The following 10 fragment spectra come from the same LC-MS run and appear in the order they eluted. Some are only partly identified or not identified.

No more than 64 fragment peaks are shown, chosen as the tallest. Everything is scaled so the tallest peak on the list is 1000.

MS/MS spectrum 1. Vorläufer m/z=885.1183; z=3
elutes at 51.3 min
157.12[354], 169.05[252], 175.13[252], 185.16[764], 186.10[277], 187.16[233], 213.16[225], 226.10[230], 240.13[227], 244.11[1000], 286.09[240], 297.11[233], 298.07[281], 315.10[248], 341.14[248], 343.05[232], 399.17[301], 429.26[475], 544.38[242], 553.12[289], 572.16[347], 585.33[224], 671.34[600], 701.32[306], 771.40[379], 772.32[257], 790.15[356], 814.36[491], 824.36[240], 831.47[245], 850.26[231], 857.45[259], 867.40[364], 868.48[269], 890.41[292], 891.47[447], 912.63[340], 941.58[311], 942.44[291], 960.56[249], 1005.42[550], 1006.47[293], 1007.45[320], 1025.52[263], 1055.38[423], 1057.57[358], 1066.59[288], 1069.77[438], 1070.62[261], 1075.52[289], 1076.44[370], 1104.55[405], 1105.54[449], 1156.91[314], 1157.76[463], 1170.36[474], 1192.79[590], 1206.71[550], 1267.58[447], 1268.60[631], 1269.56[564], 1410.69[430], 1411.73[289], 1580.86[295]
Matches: {"ALMTVGKEPFPTIYVDSQKENER as its M+1 isotope": "leaning", "ALMTVGKEPFPTIYVDSQ[Deamidated]KENER": "doubtful", "ALMTVGKEPFPTIYVDSQKEN[Deamidated]ER": "doubtful"}
Protein: Asparagine--tRNA ligase, cytoplasmic (NARS1, O43776)
Assignments, taking the likeliest candidate:
157.12[354] a2 or y1-18, 169.05[252] ?, 175.13[252] y1, 185.16[764] b2, 186.10[277] ?, 187.16[233] ?, 213.16[225] ?, 226.10[230] ?, 240.13[227] ?, 244.11[1000] ?, 286.09[240] y2-18, 297.11[233] ?, 298.07[281] b3-18, 315.10[248] ?, 341.14[248] ?, 343.05[232] ?, 399.17[301] b4-18, 429.26[475] ?, 544.38[242] ?, 553.12[289] y9^2+, 572.16[347] ?, 585.33[224] ?, 671.34[600] ?, 701.32[306] b7, 771.40[379] ?, 772.32[257] ?, 790.15[356] y13^2+, 814.36[491] ?, 824.36[240] b15^2+, 831.47[245] ?, 850.26[231] ?, 857.45[259] ?, 867.40[364] ?, 868.48[269] ?, 890.41[292] y7, 891.47[447] ?, 912.63[340] ?, 941.58[311] ?, 942.44[291] ?, 960.56[249] ?, 1005.42[550] y8, 1006.47[293] y8 M+1, 1007.45[320] ?, 1025.52[263] ?, 1055.38[423] ?, 1057.57[358] b10-17, 1066.59[288] ?, 1069.77[438] ?, 1070.62[261] ?, 1075.52[289] ?, 1076.44[370] ?, 1104.55[405] y9, 1105.54[449] ?, 1156.91[314] ?, 1157.76[463] ?, 1170.36[474] ?, 1192.79[590] ?, 1206.71[550] ?, 1267.58[447] y10, 1268.60[631] ?, 1269.56[564] ?, 1410.69[430] ?, 1411.73[289] ?, 1580.86[295] ?

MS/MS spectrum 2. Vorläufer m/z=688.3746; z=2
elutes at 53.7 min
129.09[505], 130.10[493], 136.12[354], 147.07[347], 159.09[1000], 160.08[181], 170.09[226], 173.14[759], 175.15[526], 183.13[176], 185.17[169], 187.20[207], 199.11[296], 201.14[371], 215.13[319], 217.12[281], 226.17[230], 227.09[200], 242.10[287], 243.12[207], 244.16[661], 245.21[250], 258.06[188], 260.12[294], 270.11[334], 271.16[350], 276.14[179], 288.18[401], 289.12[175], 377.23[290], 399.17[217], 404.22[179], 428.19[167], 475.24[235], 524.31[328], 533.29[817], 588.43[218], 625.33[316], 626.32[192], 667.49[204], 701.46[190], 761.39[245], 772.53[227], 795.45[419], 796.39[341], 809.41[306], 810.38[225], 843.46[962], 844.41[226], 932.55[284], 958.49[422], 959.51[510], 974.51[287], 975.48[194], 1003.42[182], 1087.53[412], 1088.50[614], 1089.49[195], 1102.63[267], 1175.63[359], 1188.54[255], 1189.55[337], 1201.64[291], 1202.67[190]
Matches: {"AESITLDLGSQ[Deamidated]IK": "leaning"}
Assignments:
129.09[505] y1-18, 130.10[493] ?, 136.12[354] ?, 147.07[347] y1, 159.09[1000] ?, 160.08[181] ?, 170.09[226] ?, 173.14[759] a2, 175.15[526] ?, 183.13[176] b2-18, 185.17[169] ?, 187.20[207] ?, 199.11[296] ?, 201.14[371] b2, 215.13[319] ?, 217.12[281] ?, 226.17[230] ?, 227.09[200] ?, 242.10[287] y2-18, 243.12[207] ?, 244.16[661] ?, 245.21[250] ?, 258.06[188] ?, 260.12[294] a3 or y2, 270.11[334] b3-18, 271.16[350] ?, 276.14[179] ?, 288.18[401] b3, 289.12[175] ?, 377.23[290] ?, 399.17[217] ?, 404.22[179] ?, 428.19[167] ?, 475.24[235] ?, 524.31[328] ?, 533.29[817] y5, 588.43[218] y11^2+, 625.33[316] ?, 626.32[192] ?, 667.49[204] ?, 701.46[190] ?, 761.39[245] y7, 772.53[227] ?, 795.45[419] ?, 796.39[341] ?, 809.41[306] ?, 810.38[225] ?, 843.46[962] b8, 844.41[226] b8 M+1, 932.55[284] ?, 958.49[422] ?, 959.51[510] ?, 974.51[287] ?, 975.48[194] ?, 1003.42[182] ?, 1087.53[412] ?, 1088.50[614] y10, 1089.49[195] y10 M+1, 1102.63[267] ?, 1175.63[359] y11, 1188.54[255] ?, 1189.55[337] ?, 1201.64[291] a12, 1202.67[190] ?

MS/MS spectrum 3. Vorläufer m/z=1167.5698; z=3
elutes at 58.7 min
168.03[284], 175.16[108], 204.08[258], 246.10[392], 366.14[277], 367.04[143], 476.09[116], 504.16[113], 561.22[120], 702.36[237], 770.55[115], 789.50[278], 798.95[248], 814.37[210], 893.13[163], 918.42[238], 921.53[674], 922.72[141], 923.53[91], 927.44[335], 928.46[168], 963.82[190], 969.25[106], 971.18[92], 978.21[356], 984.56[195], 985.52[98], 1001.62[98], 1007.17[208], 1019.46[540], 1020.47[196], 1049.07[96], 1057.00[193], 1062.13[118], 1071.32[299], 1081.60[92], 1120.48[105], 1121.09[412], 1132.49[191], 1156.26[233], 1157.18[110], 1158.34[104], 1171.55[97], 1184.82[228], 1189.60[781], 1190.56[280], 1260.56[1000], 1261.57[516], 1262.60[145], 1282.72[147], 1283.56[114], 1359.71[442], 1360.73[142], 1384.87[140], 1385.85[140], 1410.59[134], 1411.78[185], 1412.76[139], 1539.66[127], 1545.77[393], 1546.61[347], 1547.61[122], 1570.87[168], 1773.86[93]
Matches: {"TGAHHGPGVLGPSGGQEGMGGIWVAGLTESGQGVDAR as its M+1 isotope": "confident"}
PTMs: none; Monoisotopic mass: 3498.6699 Da; Cleavages seen: 22 of 36; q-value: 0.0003; Protein: Isoform 5 of Immunoglobulin-like and fibronectin type III domain-containing protein 1 (IGFN1, Q86VF2-5)
Assignments:
168.03[284] ?, 175.16[108] y1, 204.08[258] ?, 246.10[392] y2, 366.14[277] ?, 367.04[143] ?, 476.09[116] ?, 504.16[113] b5, 561.22[120] b6, 702.36[237] y7, 770.55[115] b17^2+, 789.50[278] y8, 798.95[248] b18^2+, 814.37[210] b9, 893.13[163] b20^2+, 918.42[238] y9, 921.53[674] b21^2+, 922.72[141] ?, 923.53[91] ?, 927.44[335] b10, 928.46[168] b10 M+1, 963.82[190] ?, 969.25[106] ?, 971.18[92] ?, 978.21[356] b22^2+, 984.56[195] b11, 985.52[98] b11 M+1, 1001.62[98] ?, 1007.17[208] ?, 1019.46[540] y10, 1020.47[196] y10 M+1, 1049.07[96] ?, 1057.00[193] ?, 1062.13[118] b23-18^2+, 1071.32[299] b23^2+, 1081.60[92] b12, 1120.48[105] b24^2+, 1121.09[412] ?, 1132.49[191] y11, 1156.26[233] b25^2+, 1157.18[110] ?, 1158.34[104] ?, 1171.55[97] y12-18, 1184.82[228] b26^2+, 1189.60[781] y12, 1190.56[280] y12 M+1, 1260.56[1000] y13, 1261.57[516] y13 M+1, 1262.60[145] ?, 1282.72[147] b28-18^2+ or b15, 1283.56[114] ?, 1359.71[442] y14, 1360.73[142] y14 M+1, 1384.87[140] ?, 1385.85[140] ?, 1410.59[134] b16, 1411.78[185] ?, 1412.76[139] ?, 1539.66[127] b17, 1545.77[393] y15, 1546.61[347] y15 M+1, 1547.61[122] ?, 1570.87[168] ?, 1773.86[93] ?

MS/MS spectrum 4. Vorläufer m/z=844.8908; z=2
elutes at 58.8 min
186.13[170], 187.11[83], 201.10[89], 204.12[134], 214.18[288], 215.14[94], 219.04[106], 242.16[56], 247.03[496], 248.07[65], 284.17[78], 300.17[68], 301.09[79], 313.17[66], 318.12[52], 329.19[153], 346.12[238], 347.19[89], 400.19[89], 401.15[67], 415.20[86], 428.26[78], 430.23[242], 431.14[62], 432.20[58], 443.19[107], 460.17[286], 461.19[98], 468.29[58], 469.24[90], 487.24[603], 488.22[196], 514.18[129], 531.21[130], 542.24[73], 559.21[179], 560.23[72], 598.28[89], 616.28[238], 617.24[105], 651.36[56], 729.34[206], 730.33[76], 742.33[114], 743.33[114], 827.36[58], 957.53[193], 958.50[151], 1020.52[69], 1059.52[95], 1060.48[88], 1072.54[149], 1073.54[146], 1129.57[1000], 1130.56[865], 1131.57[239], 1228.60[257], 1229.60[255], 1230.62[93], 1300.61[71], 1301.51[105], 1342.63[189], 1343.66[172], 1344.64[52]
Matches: {"MDVN[Deamidated]VGDIDIEGPEGK": "leaning"}
Assignments:
186.13[170] y2-18, 187.11[83] ?, 201.10[89] ?, 204.12[134] y2, 214.18[288] ?, 215.14[94] ?, 219.04[106] a2, 242.16[56] ?, 247.03[496] b2, 248.07[65] ?, 284.17[78] ?, 300.17[68] ?, 301.09[79] ?, 313.17[66] ?, 318.12[52] a3, 329.19[153] ?, 346.12[238] b3, 347.19[89] ?, 400.19[89] ?, 401.15[67] ?, 415.20[86] ?, 428.26[78] ?, 430.23[242] y4, 431.14[62] y4 M+1, 432.20[58] ?, 443.19[107] b4-18, 460.17[286] ?, 461.19[98] b4, 468.29[58] ?, 469.24[90] y5-18, 487.24[603] y5, 488.22[196] y5 M+1, 514.18[129] ?, 531.21[130] ?, 542.24[73] b5-18, 559.21[179] ?, 560.23[72] b5, 598.28[89] y6-18, 616.28[238] y6, 617.24[105] b6, 651.36[56] ?, 729.34[206] y7, 730.33[76] y7 M+1, 742.33[114] ?, 743.33[114] ?, 827.36[58] ?, 957.53[193] y9, 958.50[151] y9 M+1, 1020.52[69] ?, 1059.52[95] ?, 1060.48[88] ?, 1072.54[149] y10, 1073.54[146] ?, 1129.57[1000] y11, 1130.56[865] y11 M+1, 1131.57[239] ?, 1228.60[257] y12, 1229.60[255] ?, 1230.62[93] ?, 1300.61[71] ?, 1301.51[105] ?, 1342.63[189] ?, 1343.66[172] y13, 1344.64[52] y13 M+1

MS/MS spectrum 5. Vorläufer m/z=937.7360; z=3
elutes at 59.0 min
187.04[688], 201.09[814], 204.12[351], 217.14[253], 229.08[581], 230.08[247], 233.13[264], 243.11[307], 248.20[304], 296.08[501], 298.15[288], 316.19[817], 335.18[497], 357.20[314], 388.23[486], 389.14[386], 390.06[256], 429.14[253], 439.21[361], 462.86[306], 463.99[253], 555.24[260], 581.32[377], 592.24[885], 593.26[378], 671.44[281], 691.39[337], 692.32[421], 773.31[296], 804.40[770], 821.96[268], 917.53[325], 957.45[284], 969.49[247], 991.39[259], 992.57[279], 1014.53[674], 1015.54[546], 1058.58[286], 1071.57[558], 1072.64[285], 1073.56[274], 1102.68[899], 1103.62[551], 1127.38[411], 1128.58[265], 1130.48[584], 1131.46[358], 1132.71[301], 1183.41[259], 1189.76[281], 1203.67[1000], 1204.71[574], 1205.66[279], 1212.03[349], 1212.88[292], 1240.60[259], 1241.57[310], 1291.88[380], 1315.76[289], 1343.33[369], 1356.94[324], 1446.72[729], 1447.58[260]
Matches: {"VEC[Carbamidomethyl]YDYDNDGSHDLIGTFQTTMTK as its M+1 isotope": "tentative", "VEC[Carbamidomethyl]YDYDN[Deamidated]DGSHDLIGTFQTTMTK": "doubtful"}
Assignments, taking the likeliest candidate:
187.04[688] ?, 201.09[814] a2, 204.12[351] ?, 217.14[253] ?, 229.08[581] b2, 230.08[247] ?, 233.13[264] ?, 243.11[307] ?, 248.20[304] y2, 296.08[501] ?, 298.15[288] ?, 316.19[817] ?, 335.18[497] ?, 357.20[314] ?, 388.23[486] ?, 389.14[386] ?, 390.06[256] ?, 429.14[253] ?, 439.21[361] ?, 462.86[306] ?, 463.99[253] ?, 555.24[260] ?, 581.32[377] y5, 592.24[885] ?, 593.26[378] ?, 671.44[281] ?, 691.39[337] ?, 692.32[421] ?, 773.31[296] ?, 804.40[770] ?, 821.96[268] ?, 917.53[325] ?, 957.45[284] y8, 969.49[247] ?, 991.39[259] y18^2+, 992.57[279] ?, 1014.53[674] y9, 1015.54[546] y9 M+1, 1058.58[286] ?, 1071.57[558] ?, 1072.64[285] ?, 1073.56[274] ?, 1102.68[899] ?, 1103.62[551] ?, 1127.38[411] ?, 1128.58[265] ?, 1130.48[584] y20^2+, 1131.46[358] ?, 1132.71[301] ?, 1183.41[259] ?, 1189.76[281] ?, 1203.67[1000] ?, 1204.71[574] ?, 1205.66[279] ?, 1212.03[349] y21^2+, 1212.88[292] ?, 1240.60[259] y11, 1241.57[310] ?, 1291.88[380] y22^2+, 1315.76[289] ?, 1343.33[369] ?, 1356.94[324] ?, 1446.72[729] ?, 1447.58[260] ?

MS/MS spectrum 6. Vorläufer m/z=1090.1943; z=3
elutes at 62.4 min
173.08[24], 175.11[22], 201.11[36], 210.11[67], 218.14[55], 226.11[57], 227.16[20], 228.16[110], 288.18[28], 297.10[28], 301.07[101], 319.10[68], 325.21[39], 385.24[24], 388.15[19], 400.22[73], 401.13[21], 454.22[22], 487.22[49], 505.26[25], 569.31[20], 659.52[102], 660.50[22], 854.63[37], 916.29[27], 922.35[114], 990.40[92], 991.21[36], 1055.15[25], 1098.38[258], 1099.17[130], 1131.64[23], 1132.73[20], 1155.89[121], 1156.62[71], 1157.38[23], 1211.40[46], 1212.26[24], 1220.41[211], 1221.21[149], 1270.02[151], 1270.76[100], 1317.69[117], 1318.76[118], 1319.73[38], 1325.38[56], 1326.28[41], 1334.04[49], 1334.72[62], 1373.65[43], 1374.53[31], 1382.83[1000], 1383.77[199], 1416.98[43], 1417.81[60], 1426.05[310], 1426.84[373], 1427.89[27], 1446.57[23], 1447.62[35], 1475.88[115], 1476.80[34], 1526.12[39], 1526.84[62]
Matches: {"GC[Carbamidomethyl]TVSPQVEDSEGTIQ[Deamidated]FDGEGYALVSRPIR": "leaning"}
Assignments:
173.08[24] ?, 175.11[22] y1, 201.11[36] ?, 210.11[67] ?, 218.14[55] b2, 226.11[57] ?, 227.16[20] ?, 228.16[110] ?, 288.18[28] y2, 297.10[28] ?, 301.07[101] b3-18, 319.10[68] b3, 325.21[39] ?, 385.24[24] y3, 388.15[19] ?, 400.22[73] b4-18, 401.13[21] b4-18 M+1, 454.22[22] ?, 487.22[49] b5-18, 505.26[25] b5, 569.31[20] ?, 659.52[102] y12^2+, 660.50[22] ?, 854.63[37] ?, 916.29[27] ?, 922.35[114] y25^3+, 990.40[92] y18^2+, 991.21[36] ?, 1055.15[25] y19^2+, 1098.38[258] b21^2+ or y20^2+, 1099.17[130] ?, 1131.64[23] y10, 1132.73[20] y10 M+1, 1155.89[121] y21^2+, 1156.62[71] ?, 1157.38[23] ?, 1211.40[46] ?, 1212.26[24] ?, 1220.41[211] y22^2+, 1221.21[149] ?, 1270.02[151] y23^2+, 1270.76[100] ?, 1317.69[117] y12, 1318.76[118] ?, 1319.73[38] ?, 1325.38[56] ?, 1326.28[41] ?, 1334.04[49] ?, 1334.72[62] ?, 1373.65[43] ?, 1374.53[31] ?, 1382.83[1000] y25^2+, 1383.77[199] ?, 1416.98[43] ?, 1417.81[60] ?, 1426.05[310] y26^2+, 1426.84[373] ?, 1427.89[27] ?, 1446.57[23] ?, 1447.62[35] b14, 1475.88[115] y27^2+, 1476.80[34] ?, 1526.12[39] ?, 1526.84[62] ?

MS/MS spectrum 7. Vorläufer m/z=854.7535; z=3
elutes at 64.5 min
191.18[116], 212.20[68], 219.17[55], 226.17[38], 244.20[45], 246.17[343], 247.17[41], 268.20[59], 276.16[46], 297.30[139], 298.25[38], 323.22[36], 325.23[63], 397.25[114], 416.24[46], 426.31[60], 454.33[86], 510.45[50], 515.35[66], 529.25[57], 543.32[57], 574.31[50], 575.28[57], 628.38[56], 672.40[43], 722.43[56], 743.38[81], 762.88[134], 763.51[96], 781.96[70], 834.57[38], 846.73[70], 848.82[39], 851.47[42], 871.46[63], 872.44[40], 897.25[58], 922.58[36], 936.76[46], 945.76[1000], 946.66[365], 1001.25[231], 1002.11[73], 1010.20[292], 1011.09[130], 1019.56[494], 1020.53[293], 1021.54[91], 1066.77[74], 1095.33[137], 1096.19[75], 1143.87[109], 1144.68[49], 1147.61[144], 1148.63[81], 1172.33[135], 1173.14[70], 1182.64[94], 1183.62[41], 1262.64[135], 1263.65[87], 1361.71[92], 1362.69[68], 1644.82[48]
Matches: {"AFGPGLEPTGC[Carbamidomethyl]IVDKPAEFTIDAR as its M+1 isotope": "tentative"}
Assignments:
191.18[116] a2, 212.20[68] ?, 219.17[55] b2, 226.17[38] ?, 244.20[45] ?, 246.17[343] y2, 247.17[41] ?, 268.20[59] ?, 276.16[46] b3, 297.30[139] ?, 298.25[38] ?, 323.22[36] ?, 325.23[63] ?, 397.25[114] ?, 416.24[46] ?, 426.31[60] y7^2+, 454.33[86] ?, 510.45[50] y9^2+, 515.35[66] a6, 529.25[57] ?, 543.32[57] b6, 574.31[50] y10^2+, 575.28[57] y5, 628.38[56] ?, 672.40[43] ?, 722.43[56] y6, 743.38[81] ?, 762.88[134] b15-18^2+ or y21^3+, 763.51[96] ?, 781.96[70] ?, 834.57[38] ?, 846.73[70] ?, 848.82[39] ?, 851.47[42] y7, 871.46[63] ?, 872.44[40] ?, 897.25[58] y16^2+, 922.58[36] y8, 936.76[46] ?, 945.76[1000] y17^2+, 946.66[365] ?, 1001.25[231] y18-18^2+, 1002.11[73] ?, 1010.20[292] y18^2+, 1011.09[130] ?, 1019.56[494] y9, 1020.53[293] y9 M+1, 1021.54[91] ?, 1066.77[74] y19^2+, 1095.33[137] y20^2+, 1096.19[75] ?, 1143.87[109] y21^2+, 1144.68[49] ?, 1147.61[144] y10, 1148.63[81] y10 M+1, 1172.33[135] y22^2+, 1173.14[70] ?, 1182.64[94] b12-18, 1183.62[41] b12-18 M+1, 1262.64[135] y11, 1263.65[87] y11 M+1, 1361.71[92] y12, 1362.69[68] y12 M+1, 1644.82[48] ?

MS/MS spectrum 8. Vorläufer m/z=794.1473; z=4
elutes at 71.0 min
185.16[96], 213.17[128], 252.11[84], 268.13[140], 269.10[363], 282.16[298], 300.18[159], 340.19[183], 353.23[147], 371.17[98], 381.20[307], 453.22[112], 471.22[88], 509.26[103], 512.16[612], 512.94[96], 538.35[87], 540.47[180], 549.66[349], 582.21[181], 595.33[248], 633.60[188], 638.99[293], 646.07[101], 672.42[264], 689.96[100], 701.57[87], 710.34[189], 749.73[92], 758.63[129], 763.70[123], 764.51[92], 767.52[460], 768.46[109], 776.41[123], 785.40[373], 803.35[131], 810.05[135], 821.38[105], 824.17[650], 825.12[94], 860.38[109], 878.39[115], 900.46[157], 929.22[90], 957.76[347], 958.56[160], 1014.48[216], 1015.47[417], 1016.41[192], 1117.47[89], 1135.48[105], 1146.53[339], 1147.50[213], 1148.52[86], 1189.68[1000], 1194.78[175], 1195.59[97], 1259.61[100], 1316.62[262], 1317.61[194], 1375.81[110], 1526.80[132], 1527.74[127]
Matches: {"MHAAYIRPGGVHQDLPLGLMDDIYQFSK as its M+1 isotope": "tentative", "MHAAYIRPGGVHQ[Deamidated]DLPLGLMDDIYQFSK": "doubtful"}
The 1 Da shift has two readings: isotope or deamidation.
Assignments, taking the likeliest candidate:
185.16[96] ?, 213.17[128] ?, 252.11[84] ?, 268.13[140] ?, 269.10[363] b2, 282.16[298] ?, 300.18[159] ?, 340.19[183] b3, 353.23[147] ?, 371.17[98] ?, 381.20[307] y3, 453.22[112] ?, 471.22[88] b8^2+, 509.26[103] y4, 512.16[612] b14^3+, 512.94[96] ?, 538.35[87] ?, 540.47[180] ?, 549.66[349] b15^3+, 582.21[181] b16^3+, 595.33[248] ?, 633.60[188] ?, 638.99[293] b18^3+, 646.07[101] b12^2+, 672.42[264] y5, 689.96[100] ?, 701.57[87] ?, 710.34[189] b13^2+, 749.73[92] ?, 758.63[129] b21^3+ or b14-18^2+, 763.70[123] ?, 764.51[92] ?, 767.52[460] b14^2+, 768.46[109] ?, 776.41[123] ?, 785.40[373] y6, 803.35[131] ?, 810.05[135] ?, 821.38[105] ?, 824.17[650] b15^2+, 825.12[94] ?, 860.38[109] ?, 878.39[115] y15^2+, 900.46[157] y7, 929.22[90] b17^2+, 957.76[347] b18^2+, 958.56[160] ?, 1014.48[216] b19^2+ or y27^3+, 1015.47[417] y8, 1016.41[192] y8 M+1, 1117.47[89] y20^2+, 1135.48[105] b11-18, 1146.53[339] y9, 1147.50[213] y9 M+1, 1148.52[86] ?, 1189.68[1000] ?, 1194.78[175] b22^2+, 1195.59[97] ?, 1259.61[100] y10, 1316.62[262] y11, 1317.61[194] y11 M+1, 1375.81[110] ?, 1526.80[132] y13, 1527.74[127] y13 M+1

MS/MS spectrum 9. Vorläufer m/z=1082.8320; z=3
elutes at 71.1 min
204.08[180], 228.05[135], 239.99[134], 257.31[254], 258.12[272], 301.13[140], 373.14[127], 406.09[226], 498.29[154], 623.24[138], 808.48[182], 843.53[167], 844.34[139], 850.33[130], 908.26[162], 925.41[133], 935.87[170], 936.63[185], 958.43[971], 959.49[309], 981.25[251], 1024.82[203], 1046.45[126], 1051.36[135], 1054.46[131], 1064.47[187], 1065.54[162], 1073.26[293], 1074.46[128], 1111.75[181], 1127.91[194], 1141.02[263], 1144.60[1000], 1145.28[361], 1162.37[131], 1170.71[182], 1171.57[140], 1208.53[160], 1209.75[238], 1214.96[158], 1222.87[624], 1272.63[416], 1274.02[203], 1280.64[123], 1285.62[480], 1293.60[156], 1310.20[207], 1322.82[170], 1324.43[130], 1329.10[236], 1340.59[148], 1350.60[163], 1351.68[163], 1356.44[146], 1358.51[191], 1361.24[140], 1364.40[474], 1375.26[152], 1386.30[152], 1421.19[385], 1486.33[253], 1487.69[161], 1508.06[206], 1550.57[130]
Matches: {"IRLDETDDPDDYGDRESGC[Carbamidomethyl]SFVLALMQK as its M+1 isotope": "leaning"}
Assignments:
204.08[180] ?, 228.05[135] ?, 239.99[134] ?, 257.31[254] ?, 258.12[272] y2-17, 301.13[140] ?, 373.14[127] ?, 406.09[226] y3, 498.29[154] b4, 623.24[138] ?, 808.48[182] ?, 843.53[167] b7, 844.34[139] ?, 850.33[130] ?, 908.26[162] ?, 925.41[133] ?, 935.87[170] ?, 936.63[185] ?, 958.43[971] b8, 959.49[309] b8 M+1, 981.25[251] y17^2+, 1024.82[203] ?, 1046.45[126] ?, 1051.36[135] ?, 1054.46[131] ?, 1064.47[187] ?, 1065.54[162] ?, 1073.26[293] ?, 1074.46[128] ?, 1111.75[181] ?, 1127.91[194] ?, 1141.02[263] ?, 1144.60[1000] y20^2+, 1145.28[361] ?, 1162.37[131] ?, 1170.71[182] b10, 1171.57[140] b10 M+1, 1208.53[160] ?, 1209.75[238] ?, 1214.96[158] ?, 1222.87[624] b21^2+, 1272.63[416] ?, 1274.02[203] ?, 1280.64[123] ?, 1285.62[480] b11, 1293.60[156] ?, 1310.20[207] y23^2+, 1322.82[170] ?, 1324.43[130] ?, 1329.10[236] ?, 1340.59[148] y12, 1350.60[163] ?, 1351.68[163] ?, 1356.44[146] ?, 1358.51[191] ?, 1361.24[140] ?, 1364.40[474] b24^2+, 1375.26[152] ?, 1386.30[152] ?, 1421.19[385] ?, 1486.33[253] b26^2+, 1487.69[161] b13-18, 1508.06[206] ?, 1550.57[130] b27^2+

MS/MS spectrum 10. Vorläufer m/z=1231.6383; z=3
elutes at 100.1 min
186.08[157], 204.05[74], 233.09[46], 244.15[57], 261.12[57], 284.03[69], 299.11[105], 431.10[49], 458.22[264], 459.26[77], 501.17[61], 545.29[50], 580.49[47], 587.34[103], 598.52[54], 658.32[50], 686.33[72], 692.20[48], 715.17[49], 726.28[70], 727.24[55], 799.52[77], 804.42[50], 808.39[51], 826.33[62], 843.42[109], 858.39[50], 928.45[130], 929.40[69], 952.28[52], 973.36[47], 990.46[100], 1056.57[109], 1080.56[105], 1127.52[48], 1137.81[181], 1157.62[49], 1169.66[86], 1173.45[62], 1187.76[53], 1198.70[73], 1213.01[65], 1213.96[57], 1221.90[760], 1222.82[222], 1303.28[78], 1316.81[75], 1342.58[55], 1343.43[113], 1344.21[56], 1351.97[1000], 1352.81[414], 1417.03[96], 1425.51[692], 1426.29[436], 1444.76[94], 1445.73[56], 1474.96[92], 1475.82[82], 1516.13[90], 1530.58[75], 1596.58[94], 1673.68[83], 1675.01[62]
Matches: {"GQLTTDQVFPYPSVLNEEQTQFLKELVEPVSR as its M+1 isotope": "fairly confident"}
PTMs: none; Monoisotopic mass: 3690.8781 Da; Cleavages seen: 18 of 31; Protein: Very long-chain specific acyl-CoA dehydrogenase, mitochondrial (ACADVL, P49748)
Assignments:
186.08[157] b2, 204.05[74] ?, 233.09[46] ?, 244.15[57] y2-18, 261.12[57] ?, 284.03[69] ?, 299.11[105] b3, 431.10[49] ?, 458.22[264] y4, 459.26[77] y4 M+1, 501.17[61] b5, 545.29[50] ?, 580.49[47] ?, 587.34[103] y5, 598.52[54] ?, 658.32[50] ?, 686.33[72] y6, 692.20[48] ?, 715.17[49] ?, 726.28[70] b7-18, 727.24[55] ?, 799.52[77] y7, 804.42[50] ?, 808.39[51] ?, 826.33[62] b8-17, 843.42[109] b8, 858.39[50] ?, 928.45[130] y8, 929.40[69] y8 M+1, 952.28[52] ?, 973.36[47] b9-17, 990.46[100] b9, 1056.57[109] y9, 1080.56[105] y18^2+, 1127.52[48] ?, 1137.81[181] ?, 1157.62[49] ?, 1169.66[86] y10, 1173.45[62] ?, 1187.76[53] ?, 1198.70[73] ?, 1213.01[65] ?, 1213.96[57] ?, 1221.90[760] y21^2+, 1222.82[222] ?, 1303.28[78] y22^2+, 1316.81[75] y11, 1342.58[55] ?, 1343.43[113] ?, 1344.21[56] ?, 1351.97[1000] y23^2+, 1352.81[414] ?, 1417.03[96] ?, 1425.51[692] y24^2+, 1426.29[436] ?, 1444.76[94] y12, 1445.73[56] y12 M+1, 1474.96[92] y25^2+, 1475.82[82] ?, 1516.13[90] ?, 1530.58[75] ?, 1596.58[94] y27^2+, 1673.68[83] ?, 1675.01[62] ?

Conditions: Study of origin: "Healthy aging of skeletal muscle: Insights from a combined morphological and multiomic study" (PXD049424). The origin of the sample is Homo sapiens. Recorded for this sample: material: skeletal muscle biopsy; clinical group: healthy (no neuromuscular disorder); extract: whole tissue protein lysate, tryptic digest. The protein sample was treated with trypsin for digestion. Tandem mass spectra were obtained on Orbitrap Fusion Lumos by means of HCD fragmentation. The fragment scans are low resolution (about ±0.5 m/z).